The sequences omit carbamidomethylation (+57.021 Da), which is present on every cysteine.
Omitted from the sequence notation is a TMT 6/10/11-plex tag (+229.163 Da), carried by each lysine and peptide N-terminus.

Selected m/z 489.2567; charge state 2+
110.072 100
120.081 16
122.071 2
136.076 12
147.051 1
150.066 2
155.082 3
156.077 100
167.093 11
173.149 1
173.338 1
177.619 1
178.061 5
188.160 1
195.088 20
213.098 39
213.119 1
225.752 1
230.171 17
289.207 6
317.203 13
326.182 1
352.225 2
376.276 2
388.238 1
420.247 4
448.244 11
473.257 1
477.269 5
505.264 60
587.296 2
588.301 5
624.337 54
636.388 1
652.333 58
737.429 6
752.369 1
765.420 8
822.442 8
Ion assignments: y1 (156.077), y2 (213.098), y3 (326.182), y4 (473.257), b1 (317.203), b2 (448.244), b3 (505.264), b4 (652.333), b5 (765.420), b6 (822.442), y2-H2O (195.088), a1 (289.207), a2 (420.247), a3 (477.269), a4 (624.337), imm. H (110.072), imm. F (120.081), cleaved tag (230.171)
Putative peptide: SMGFIGH
Reliability: high
Modified residues: only the fixed ones | Formula: C41[13C]4H69N10[15N]O11S | Theoretical neutral mass: 976.5003 Da | Bonds covered: 6 of 6 | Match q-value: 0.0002 | Protein: ATP-citrate synthase (ACLY, P53396) | Location: 1066-1072 | Observed mass: 976.499 Da | Order not fixed by the main ion series: none

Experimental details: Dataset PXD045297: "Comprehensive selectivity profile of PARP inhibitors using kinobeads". The biological material was derived from Homo sapiens. Conditions of this sample: material: lysate mix of HEK293, K-562, HepG2 cells and placenta; method: kinobeads pull-down, TMT labelled. Proteins were digested with trypsin.